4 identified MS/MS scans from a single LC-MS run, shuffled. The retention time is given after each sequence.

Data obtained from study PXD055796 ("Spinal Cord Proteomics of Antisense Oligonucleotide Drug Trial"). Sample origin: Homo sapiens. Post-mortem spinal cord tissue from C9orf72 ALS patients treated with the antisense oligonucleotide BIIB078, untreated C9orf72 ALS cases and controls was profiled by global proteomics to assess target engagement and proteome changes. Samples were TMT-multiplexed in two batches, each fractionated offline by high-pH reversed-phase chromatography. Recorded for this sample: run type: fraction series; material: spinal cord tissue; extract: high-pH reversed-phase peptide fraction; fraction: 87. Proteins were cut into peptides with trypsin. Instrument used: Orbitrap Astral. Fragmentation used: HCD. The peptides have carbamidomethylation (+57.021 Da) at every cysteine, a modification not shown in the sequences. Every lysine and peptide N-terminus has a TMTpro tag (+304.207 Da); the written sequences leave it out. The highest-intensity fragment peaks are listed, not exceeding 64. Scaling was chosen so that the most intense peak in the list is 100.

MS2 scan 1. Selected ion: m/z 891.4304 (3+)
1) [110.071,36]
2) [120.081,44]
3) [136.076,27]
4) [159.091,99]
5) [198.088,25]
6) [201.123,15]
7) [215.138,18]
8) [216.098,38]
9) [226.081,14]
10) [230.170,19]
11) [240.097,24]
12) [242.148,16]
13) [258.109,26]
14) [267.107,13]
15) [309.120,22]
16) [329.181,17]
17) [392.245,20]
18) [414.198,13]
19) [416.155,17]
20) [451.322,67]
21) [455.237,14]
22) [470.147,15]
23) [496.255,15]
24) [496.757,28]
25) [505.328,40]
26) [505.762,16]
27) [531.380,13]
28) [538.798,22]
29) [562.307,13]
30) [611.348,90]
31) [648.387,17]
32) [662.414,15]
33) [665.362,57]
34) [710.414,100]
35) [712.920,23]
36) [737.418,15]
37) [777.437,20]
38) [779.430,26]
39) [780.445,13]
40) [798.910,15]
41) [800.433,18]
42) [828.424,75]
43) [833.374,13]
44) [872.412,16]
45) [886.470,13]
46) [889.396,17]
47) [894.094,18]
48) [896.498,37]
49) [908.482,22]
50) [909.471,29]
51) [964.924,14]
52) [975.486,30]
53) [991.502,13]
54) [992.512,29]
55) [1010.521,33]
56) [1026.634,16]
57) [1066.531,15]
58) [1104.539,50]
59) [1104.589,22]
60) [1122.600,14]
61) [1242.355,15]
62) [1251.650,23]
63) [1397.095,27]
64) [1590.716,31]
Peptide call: SICYFEQENDWWVCK (0.99)
Fragment assignments:
F immonium	120.081
Y immonium	136.076
W immonium	159.091
EQ-H2O internal	240.097
EQ internal	258.109
b1	392.245
NDW internal	416.155
y1	451.322
b2	505.328
y2	611.348
b3	665.362
y3	710.414
a4	800.433
b4	828.424
y4	896.498
b5	975.486
b6	1104.539
b10	1590.716
RT: 13.0 min

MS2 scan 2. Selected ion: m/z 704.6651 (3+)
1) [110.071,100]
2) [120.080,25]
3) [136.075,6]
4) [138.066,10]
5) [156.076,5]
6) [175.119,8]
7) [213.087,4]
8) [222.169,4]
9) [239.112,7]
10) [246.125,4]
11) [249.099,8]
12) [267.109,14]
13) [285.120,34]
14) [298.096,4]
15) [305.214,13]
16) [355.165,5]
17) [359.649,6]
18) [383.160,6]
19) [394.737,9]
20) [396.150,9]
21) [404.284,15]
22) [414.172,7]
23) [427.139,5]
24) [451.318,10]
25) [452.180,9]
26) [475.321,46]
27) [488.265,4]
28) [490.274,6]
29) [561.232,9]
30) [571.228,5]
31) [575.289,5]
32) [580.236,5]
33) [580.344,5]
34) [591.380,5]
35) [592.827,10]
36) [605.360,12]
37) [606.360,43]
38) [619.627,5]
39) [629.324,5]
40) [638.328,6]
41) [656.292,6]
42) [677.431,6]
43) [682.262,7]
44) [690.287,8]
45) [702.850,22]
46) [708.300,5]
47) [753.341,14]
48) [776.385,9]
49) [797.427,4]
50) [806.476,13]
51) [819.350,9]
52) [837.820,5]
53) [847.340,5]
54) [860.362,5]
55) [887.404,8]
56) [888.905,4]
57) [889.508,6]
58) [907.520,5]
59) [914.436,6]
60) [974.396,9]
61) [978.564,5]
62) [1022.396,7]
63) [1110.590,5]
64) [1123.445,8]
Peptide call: VAMVTTACHEFFEHE (0.99)
Fragment assignments:
H immonium	110.071
F immonium	120.080
y2-H2O	267.109
y2	285.120
CH internal	298.096
whole tag	305.214
y3-H2O	396.150
b1	404.284
CHE internal	427.139
b2	475.321
y4	561.232
b3	606.360
b9-H2O++	629.324
b9++	638.328
y5-H2O	690.287
b10++	702.850
y5	708.300
b11++	776.385
b5	806.476
y13++	819.350
b6-H2O	889.508
b6	907.520
b13++	914.436
y7	974.396
b7	978.564
RT: 9.0 min

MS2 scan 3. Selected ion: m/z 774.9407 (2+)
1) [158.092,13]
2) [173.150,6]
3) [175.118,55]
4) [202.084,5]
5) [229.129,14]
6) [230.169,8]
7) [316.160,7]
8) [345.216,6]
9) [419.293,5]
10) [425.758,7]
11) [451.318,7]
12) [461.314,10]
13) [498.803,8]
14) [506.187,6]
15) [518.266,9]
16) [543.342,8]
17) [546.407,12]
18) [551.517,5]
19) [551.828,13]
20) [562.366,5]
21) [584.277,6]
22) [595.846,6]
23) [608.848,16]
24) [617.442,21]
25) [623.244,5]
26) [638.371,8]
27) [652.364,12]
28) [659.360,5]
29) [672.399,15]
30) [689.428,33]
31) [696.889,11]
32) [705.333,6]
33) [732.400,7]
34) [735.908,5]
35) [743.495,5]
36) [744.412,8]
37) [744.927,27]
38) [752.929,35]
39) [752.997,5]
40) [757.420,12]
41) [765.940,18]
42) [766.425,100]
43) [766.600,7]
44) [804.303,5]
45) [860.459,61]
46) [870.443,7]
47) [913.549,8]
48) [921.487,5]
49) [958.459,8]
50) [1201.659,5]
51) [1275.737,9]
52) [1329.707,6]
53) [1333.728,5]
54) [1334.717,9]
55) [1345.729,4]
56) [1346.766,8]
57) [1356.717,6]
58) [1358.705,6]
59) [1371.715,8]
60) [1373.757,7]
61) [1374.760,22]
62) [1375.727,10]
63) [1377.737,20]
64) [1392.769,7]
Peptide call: RLDQLTANSAR (0.99)
Fragment assignments:
y1-NH3	158.092
y1	175.118
y2-NH3	229.129
y3-NH3	316.160
b1	461.314
y5	518.266
a2	546.407
b7++	551.828
b8++	608.848
b9++	652.364
b3-NH3	672.399
b3	689.428
y7	732.400
prec-H2O++	765.940
prec-NH3++	766.425
y8	860.459
y9-NH3	958.459
a10	1346.766
b10	1374.760
RT: 2.1 min

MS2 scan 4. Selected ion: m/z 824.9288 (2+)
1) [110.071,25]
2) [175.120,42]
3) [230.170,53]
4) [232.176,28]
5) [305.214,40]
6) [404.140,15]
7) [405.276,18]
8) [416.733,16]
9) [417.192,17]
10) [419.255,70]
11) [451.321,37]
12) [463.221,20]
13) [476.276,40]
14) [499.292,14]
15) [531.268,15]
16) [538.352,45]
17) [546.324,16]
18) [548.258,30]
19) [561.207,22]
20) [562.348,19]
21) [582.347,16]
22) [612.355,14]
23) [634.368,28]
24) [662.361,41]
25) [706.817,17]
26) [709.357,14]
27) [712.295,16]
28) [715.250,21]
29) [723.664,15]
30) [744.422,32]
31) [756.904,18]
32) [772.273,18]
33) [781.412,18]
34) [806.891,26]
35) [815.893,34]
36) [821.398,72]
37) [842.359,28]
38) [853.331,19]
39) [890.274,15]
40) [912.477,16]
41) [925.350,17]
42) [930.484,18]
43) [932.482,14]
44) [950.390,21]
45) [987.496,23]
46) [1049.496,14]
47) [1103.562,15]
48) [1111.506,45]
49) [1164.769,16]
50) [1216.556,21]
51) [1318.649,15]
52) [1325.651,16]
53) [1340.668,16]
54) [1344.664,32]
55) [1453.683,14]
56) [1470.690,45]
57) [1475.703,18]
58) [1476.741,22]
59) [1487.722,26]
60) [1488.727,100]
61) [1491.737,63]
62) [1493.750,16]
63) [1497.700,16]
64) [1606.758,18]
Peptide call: NGWGYNDSK (0.99)
Fragment assignments:
whole tag	305.214
b1	419.255
y1	451.321
b2	476.276
y2	538.352
a3	634.368
b3	662.361
y5-H2O	912.477
y5	930.484
y6	987.496
b7	1111.506
RT: 3.4 min